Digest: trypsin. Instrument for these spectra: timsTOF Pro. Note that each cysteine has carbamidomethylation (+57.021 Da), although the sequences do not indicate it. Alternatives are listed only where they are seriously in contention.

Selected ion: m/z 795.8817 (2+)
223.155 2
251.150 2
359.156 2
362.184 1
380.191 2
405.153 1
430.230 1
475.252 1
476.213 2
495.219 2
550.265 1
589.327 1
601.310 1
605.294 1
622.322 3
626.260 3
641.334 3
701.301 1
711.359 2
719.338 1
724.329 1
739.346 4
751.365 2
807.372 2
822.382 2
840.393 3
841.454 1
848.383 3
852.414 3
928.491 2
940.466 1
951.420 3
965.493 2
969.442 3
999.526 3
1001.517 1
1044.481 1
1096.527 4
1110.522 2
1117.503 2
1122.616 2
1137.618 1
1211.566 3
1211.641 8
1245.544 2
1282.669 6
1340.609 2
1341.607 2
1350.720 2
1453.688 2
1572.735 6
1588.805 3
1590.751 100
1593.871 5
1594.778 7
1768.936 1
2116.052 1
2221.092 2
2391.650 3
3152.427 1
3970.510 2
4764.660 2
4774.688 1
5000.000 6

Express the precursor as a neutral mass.
1589.749 Da, found by subtracting 1.00728 from the m/z and multiplying the difference by 2.

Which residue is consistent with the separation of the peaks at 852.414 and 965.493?
A difference of 113.079 is observed; it matches leucine or isoleucine (L/I), residue mass 113.084.

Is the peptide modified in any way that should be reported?
No modification to report.

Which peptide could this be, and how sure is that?
HLEDMLTEFEQAK
Match confidence: 99%

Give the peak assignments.
y4 at 475.252, y5 at 622.322, y6 at 751.365, y7 at 852.414, y8 at 965.493, y9 at 1096.527, y10 at 1211.566, y11 at 1340.609, y12 at 1453.688, b2 at 251.150, b3 at 380.191, b4 at 495.219, b5 at 626.260, b6 at 739.346, b7 at 840.393, b8 at 969.442, b10 at 1245.544, y5-NH3 at 605.294, b3-H2O at 362.184, b7-H2O at 822.382, b8-H2O at 951.420, b8-H2O++ at 476.213, a2 at 223.155, prec at 1590.751, y11 iso1 at 1341.607

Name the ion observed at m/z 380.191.
The m/z 380.191 peak is b3, meaning the first 3 residues (HLE), charge 1+.

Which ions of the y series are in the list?
y4, y5, y6, y7, y8, y9, y10, y11 and y12.